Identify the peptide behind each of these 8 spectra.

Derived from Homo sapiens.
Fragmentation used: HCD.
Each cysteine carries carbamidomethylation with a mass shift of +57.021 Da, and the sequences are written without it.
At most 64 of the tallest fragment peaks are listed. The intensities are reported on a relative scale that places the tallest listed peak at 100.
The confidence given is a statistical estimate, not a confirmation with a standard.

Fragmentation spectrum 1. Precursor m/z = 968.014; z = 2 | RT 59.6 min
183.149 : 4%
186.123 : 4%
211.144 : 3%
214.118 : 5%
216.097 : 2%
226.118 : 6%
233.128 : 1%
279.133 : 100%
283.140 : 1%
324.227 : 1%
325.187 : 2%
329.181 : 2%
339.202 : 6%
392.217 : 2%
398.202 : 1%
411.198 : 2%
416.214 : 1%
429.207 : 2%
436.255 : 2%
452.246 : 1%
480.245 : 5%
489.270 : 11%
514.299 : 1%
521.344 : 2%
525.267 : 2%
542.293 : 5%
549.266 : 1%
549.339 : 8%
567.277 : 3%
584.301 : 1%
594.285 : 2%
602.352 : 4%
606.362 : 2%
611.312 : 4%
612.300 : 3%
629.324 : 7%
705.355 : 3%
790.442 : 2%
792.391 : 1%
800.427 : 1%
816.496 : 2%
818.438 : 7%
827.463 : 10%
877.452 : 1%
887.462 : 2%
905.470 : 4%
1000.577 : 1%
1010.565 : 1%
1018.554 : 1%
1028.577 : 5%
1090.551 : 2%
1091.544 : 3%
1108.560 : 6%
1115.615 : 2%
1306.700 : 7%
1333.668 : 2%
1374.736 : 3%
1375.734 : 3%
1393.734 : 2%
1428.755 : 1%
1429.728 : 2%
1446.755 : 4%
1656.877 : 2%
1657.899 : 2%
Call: NVSQLSPDGPLPQLPLPY
Match confidence: near certain, 99%
Modified residues: none | Molecular formula: C89H139N21O27
Marked peaks: int. PL-CO = 183.149 | a2 = 186.123 | int. PL = 211.144 | b2 = 214.118 | int. SQ = 216.097 | int. PQ = 226.118 | y2 = 279.133 | b3-H2O = 283.140 | int. LPL = 324.227 | int. SQL = 329.181 | int. LPQ = 339.202 | y3 = 392.217 | b4-H2O = 411.198 | int. SQLS = 416.214 | b4 = 429.207 | int. PLPQ = 436.255 | int. PDGPL = 480.245 | y4 = 489.270 | a5 = 514.299 | b5-NH3 = 525.267 | b5 = 542.293 | int. PLPQL = 549.339 | y5 = 602.352 | b6-H2O = 611.312 | b6-NH3 = 612.300 | b6 = 629.324 | y7 = 827.463 | b11-H2O = 1090.551 | b11 = 1108.560 | y12 = 1306.700 | b13 = 1333.668 | y13-H2O = 1375.734 | y13 = 1393.734 | b14-H2O = 1428.755 | b14-NH3 = 1429.728 | b14 = 1446.755 | b16 = 1656.877

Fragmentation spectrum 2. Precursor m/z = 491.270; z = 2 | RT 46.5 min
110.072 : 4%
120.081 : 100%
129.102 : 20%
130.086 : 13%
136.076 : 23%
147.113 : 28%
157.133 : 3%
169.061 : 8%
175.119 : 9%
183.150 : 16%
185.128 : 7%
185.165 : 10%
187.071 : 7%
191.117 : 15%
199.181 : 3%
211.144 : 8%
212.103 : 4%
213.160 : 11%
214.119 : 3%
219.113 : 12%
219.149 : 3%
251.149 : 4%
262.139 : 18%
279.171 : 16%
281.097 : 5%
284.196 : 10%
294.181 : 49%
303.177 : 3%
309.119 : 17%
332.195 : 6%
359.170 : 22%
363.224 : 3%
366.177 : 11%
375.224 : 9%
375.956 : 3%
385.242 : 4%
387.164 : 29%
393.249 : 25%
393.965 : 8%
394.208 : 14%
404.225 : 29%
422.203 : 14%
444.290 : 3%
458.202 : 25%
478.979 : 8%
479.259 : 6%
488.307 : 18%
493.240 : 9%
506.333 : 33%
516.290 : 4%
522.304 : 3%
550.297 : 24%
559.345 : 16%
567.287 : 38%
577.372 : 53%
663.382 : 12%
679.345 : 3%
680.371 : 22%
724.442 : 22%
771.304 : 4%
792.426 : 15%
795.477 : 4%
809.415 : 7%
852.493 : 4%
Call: EGAFALVFK
Match confidence: very likely, 90%
Modified residues: none | Molecular formula: C48H72N10O12
Marked peaks: imm. F = 120.081 | y1-H2O = 129.102 | y1-NH3 = 130.086 | y1 = 147.113 | int. AL-CO = 157.133 | b2-H2O = 169.061 | int. AL = 185.128 | int. LV-CO = 185.165 | b2 = 187.071 | int. AF-CO = 191.117 | int. LV = 213.160 | int. AF = 219.113 | int. ALV = 284.196 | y2 = 294.181 | int. FAL = 332.195 | b4-H2O = 387.164 | y3 = 393.249 | b5-H2O = 458.202 | y4 = 506.333 | y5 = 577.372 | y6 = 724.442 | y7 = 795.477 | y8 = 852.493

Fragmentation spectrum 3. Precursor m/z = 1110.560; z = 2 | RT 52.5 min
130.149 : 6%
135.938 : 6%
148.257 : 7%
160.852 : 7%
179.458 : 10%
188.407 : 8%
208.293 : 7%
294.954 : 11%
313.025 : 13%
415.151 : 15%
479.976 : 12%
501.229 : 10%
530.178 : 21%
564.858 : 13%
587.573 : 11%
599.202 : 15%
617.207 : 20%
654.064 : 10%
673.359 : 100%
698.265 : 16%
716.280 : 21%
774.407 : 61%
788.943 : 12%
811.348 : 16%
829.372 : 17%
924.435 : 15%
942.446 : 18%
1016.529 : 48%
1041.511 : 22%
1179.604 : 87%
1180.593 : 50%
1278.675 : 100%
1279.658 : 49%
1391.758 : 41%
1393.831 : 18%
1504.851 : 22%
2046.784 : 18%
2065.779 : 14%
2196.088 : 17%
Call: SPSDDDVLIVYELTPTAEQK
Match confidence: very likely, 90%
Modified residues: none | Molecular formula: C97H154N22O37
Marked peaks: int. PSDD = 415.151 | int. PSDDD = 530.178 | b6-H2O = 599.202 | b6 = 617.207 | y6 = 673.359 | b7-H2O = 698.265 | b7 = 716.280 | y7 = 774.407 | b8-H2O = 811.348 | b8 = 829.372 | b9-H2O = 924.435 | b9 = 942.446 | y9 = 1016.529 | b10 = 1041.511 | y10 = 1179.604 | y11 = 1278.675 | y12 = 1391.758 | y13 = 1504.851

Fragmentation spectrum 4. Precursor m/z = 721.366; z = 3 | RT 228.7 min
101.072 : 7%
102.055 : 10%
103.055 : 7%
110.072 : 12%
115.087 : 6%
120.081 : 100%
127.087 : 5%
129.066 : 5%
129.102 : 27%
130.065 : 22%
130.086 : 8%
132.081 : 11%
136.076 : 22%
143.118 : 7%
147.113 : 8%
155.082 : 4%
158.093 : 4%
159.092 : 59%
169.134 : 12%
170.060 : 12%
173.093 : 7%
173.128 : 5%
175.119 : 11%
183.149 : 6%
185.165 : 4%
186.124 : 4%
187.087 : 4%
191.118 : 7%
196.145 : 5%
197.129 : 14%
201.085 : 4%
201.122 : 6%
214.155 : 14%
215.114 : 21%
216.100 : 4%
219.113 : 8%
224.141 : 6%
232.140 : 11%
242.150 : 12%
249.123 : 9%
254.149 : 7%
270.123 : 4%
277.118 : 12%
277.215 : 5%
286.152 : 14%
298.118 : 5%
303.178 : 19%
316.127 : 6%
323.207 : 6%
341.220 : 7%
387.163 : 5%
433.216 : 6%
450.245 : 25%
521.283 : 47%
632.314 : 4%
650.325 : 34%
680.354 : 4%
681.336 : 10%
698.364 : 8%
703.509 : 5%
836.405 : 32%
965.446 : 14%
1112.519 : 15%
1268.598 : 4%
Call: QIVWNGPVGVFEWEAFARG
Match confidence: near certain, 99%
Modified residues: none | Molecular formula: C103H144N26O26
Marked peaks: a1 = 101.072 | imm. E = 102.055 | imm. F = 120.081 | int. GP-CO = 127.087 | int. GP = 155.082 | imm. W = 159.092 | int. PV-CO = 169.134 | int. EA-CO = 173.093 | int. AF-CO = 191.118 | int. PV = 197.129 | int. EA = 201.085 | a2 = 214.155 | y2-NH3 = 215.114 | int. AF = 219.113 | b2-H2O = 224.141 | y2 = 232.140 | b2 = 242.150 | int. FE-CO = 249.123 | int. GPV = 254.149 | int. FE = 277.118 | y3-NH3 = 286.152 | int. EW-H2O = 298.118 | y3 = 303.178 | int. EW = 316.127 | b3-H2O = 323.207 | b3 = 341.220 | int. WEA = 387.163 | y4-NH3 = 433.216 | y4 = 450.245 | y5 = 521.283 | y6-H2O = 632.314 | y6 = 650.325 | b6-H2O = 680.354 | b6-NH3 = 681.336 | b6 = 698.364 | y7 = 836.405 | y8 = 965.446 | y9 = 1112.519 | y11 = 1268.598

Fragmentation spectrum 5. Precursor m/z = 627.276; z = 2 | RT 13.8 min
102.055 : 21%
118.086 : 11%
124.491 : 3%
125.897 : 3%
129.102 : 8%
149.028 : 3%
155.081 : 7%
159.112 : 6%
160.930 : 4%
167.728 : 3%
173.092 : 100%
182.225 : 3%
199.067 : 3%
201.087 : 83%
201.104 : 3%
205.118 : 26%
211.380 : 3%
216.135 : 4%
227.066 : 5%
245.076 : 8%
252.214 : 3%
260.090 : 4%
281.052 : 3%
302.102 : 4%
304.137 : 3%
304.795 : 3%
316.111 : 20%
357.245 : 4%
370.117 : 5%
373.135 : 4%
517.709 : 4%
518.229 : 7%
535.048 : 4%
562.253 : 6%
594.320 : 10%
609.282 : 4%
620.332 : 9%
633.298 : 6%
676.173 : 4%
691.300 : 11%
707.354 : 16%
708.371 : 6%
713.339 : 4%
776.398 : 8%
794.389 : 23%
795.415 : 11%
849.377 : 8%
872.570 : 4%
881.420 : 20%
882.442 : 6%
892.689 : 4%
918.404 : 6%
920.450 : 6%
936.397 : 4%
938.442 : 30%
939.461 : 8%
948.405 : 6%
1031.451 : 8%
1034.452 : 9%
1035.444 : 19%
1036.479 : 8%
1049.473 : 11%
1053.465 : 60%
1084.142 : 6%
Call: AEDGSSSKEGTSV
Match confidence: near certain, 99%
Modified residues: none | Molecular formula: C48H80N14O25
Marked peaks: imm. E = 102.055 | y1 = 118.086 | a2 = 173.092 | b2 = 201.087 | y2 = 205.118 | int. SK = 216.135 | int. ED-H2O = 227.066 | int. ED = 245.076 | b3 = 316.111 | b4 = 373.135 | y11-H2O^2 = 518.229 | y6 = 620.332 | y7 = 707.354 | y8 = 794.389 | y9 = 881.420 | y10 = 938.442 | y11-H2O = 1035.444 | y11 = 1053.465

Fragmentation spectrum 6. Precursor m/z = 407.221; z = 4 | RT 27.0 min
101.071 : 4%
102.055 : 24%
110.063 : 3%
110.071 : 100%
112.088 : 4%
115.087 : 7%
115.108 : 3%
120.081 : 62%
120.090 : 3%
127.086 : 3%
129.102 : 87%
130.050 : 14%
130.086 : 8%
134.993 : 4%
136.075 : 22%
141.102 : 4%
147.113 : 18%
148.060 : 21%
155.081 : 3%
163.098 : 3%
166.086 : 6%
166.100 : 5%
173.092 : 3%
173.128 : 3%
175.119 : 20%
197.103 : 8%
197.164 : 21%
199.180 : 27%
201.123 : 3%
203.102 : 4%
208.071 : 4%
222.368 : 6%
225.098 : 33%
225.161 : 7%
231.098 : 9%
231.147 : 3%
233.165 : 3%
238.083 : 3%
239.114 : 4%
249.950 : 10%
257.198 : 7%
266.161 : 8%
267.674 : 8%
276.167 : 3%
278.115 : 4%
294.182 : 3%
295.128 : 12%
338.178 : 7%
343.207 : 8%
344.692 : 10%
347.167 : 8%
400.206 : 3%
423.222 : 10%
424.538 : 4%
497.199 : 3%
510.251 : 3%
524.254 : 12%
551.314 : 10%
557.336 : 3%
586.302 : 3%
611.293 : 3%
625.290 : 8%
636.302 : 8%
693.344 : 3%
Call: KILSHTEEHKKFE
Match confidence: near certain, 99%
Modified residues: none | Molecular formula: C73H116N20O22
Marked peaks: imm. E = 102.055 | imm. H = 110.071 | imm. F = 120.081 | y1-H2O = 130.050 | y1 = 148.060 | b2-NH3 = 225.161 | y2 = 295.128 | y5^2 = 344.692 | y6-H2O^2 = 400.206 | y3 = 423.222 | y10^3 = 424.538 | int. HTEE = 497.199 | y8^2 = 524.254 | y4 = 551.314 | y10^2 = 636.302

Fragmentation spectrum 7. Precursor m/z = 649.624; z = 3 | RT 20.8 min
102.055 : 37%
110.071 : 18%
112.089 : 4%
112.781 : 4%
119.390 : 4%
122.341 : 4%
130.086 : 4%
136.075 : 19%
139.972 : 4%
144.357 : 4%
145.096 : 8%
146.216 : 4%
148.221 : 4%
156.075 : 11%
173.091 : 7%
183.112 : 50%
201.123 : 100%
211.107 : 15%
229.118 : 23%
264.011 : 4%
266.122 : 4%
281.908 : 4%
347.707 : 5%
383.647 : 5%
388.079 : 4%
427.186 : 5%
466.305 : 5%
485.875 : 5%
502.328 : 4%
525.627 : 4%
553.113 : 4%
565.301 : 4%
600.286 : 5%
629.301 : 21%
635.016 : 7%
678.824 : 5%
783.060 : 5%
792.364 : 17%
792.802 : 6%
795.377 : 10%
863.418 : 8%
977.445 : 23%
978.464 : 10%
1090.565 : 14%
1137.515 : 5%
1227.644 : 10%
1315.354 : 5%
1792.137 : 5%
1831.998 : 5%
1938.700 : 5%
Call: EVESM[+15.9949]GAHLNAYSTREH
Match confidence: very likely, 90%
Modified residues: oxidation on M5 | Molecular formula: C80H123N25O30S
Marked peaks: a1 = 102.055 | imm. H = 110.071 | imm. Y = 136.075 | y1 = 156.075 | a2 = 201.123 | b2-H2O = 211.107 | b2 = 229.118 | b4-H2O = 427.186 | y5 = 629.301 | y6 = 792.364 | y8 = 977.445

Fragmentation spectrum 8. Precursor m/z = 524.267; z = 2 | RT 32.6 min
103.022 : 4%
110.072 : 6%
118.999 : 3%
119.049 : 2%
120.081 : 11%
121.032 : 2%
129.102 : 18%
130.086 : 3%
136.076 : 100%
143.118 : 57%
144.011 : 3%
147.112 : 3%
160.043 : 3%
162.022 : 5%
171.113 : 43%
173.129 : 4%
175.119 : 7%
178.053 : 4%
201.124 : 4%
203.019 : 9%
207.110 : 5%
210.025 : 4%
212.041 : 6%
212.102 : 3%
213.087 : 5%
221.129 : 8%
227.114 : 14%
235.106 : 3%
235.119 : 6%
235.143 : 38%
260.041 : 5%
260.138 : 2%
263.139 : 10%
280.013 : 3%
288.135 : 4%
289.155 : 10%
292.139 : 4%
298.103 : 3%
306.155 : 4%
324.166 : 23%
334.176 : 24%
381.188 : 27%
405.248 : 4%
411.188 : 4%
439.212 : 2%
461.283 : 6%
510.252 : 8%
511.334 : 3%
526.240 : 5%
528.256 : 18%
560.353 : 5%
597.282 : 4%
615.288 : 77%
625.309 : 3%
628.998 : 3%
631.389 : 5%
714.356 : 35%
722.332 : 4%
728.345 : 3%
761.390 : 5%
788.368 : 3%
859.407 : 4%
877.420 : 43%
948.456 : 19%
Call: VAYVSFGPHA
Match confidence: near certain, 99%
Modified residues: none | Molecular formula: C50H70N12O13
Marked peaks: imm. H = 110.072 | imm. F = 120.081 | imm. Y = 136.076 | a2 = 143.118 | b2 = 171.113 | y2 = 227.114 | int. AY = 235.106 | int. PH = 235.119 | int. YV-CO = 235.143 | int. YV = 263.139 | int. GPH = 292.139 | y3-H2O = 306.155 | y3 = 324.166 | b3 = 334.176 | y4 = 381.188 | y8^2 = 439.212 | y5 = 528.256 | y6-H2O = 597.282 | y6 = 615.288 | y7 = 714.356 | y8-H2O = 859.407 | y8 = 877.420 | y9 = 948.456